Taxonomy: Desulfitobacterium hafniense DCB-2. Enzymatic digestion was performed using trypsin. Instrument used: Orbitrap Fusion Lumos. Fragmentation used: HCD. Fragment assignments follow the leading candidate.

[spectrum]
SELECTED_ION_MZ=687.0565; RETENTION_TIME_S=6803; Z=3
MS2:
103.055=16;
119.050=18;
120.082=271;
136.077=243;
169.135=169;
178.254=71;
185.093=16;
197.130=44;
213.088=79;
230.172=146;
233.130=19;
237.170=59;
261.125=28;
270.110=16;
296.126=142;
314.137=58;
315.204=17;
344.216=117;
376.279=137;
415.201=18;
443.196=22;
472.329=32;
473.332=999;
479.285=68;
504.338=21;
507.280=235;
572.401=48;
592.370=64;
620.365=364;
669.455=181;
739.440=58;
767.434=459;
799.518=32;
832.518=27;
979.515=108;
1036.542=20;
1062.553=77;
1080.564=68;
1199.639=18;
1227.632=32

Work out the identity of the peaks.
* 376.279 = y1
* 473.332 = y2
* 237.170 = y2 2+
* 572.401 = y3
* 669.455 = y4
* 832.518 = y5
* 344.216 = b1
* 507.280 = b2
* 620.365 = b3
* 767.434 = b4
* 979.515 = b6
* 1080.564 = b7
* 1227.632 = b8
* 1062.553 = b7-H2O
* 479.285 = a2
* 592.370 = a3
* 739.440 = a4
* 1199.639 = a8
* 169.135 = PV-CO internal
* 185.093 = PD-CO internal
* 197.130 = PV internal
* 213.088 = PD internal
* 233.130 = YP-CO internal
* 261.125 = YP internal
* 296.126 = PDT-H2O internal
* 314.137 = PDT internal
* 120.082 = F immonium
* 136.077 = Y immonium
* 230.172 = cleaved tag

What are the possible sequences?
[+229.1629]-NYIFPDTFYPVPK[+229.1629]
Confidence: 0.99

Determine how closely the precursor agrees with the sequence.
m/z (calc) = 687.0483; error = +11.9 ppm.

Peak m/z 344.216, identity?
At m/z 344.216: b1, corresponding to the first residue (N), charge 1+.